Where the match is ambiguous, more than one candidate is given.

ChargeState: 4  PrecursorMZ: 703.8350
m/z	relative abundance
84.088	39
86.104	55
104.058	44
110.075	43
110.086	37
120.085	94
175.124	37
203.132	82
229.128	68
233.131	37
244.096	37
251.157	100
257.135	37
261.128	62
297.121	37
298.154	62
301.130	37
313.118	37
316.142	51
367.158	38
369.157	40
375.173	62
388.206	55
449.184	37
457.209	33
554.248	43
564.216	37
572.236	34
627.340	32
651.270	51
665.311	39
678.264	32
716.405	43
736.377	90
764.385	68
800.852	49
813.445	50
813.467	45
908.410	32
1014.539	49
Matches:
  LHHYNVLHPMGFDSFGM[Oxidation]PAENAAIK | 0.65
  LHHYNVLHPM[Oxidation]GFDSFGMPAENAAIK | 0.25
The site of the modification is ambiguous.
Identified fragments for the first candidate: {"b2": 251.157, "b6": 764.385, "b3": 388.206, "y8": 813.445, "b8": 1014.539, "y7": 716.405, "b5": 665.311, "b2-18": 233.131, "int. FGM[Oxidation]P": 449.184, "y6-18": 627.340}

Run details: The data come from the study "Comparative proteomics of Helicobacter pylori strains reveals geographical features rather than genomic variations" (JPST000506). The sample: organism: Helicobacter pylori. Proteins were digested with trypsin.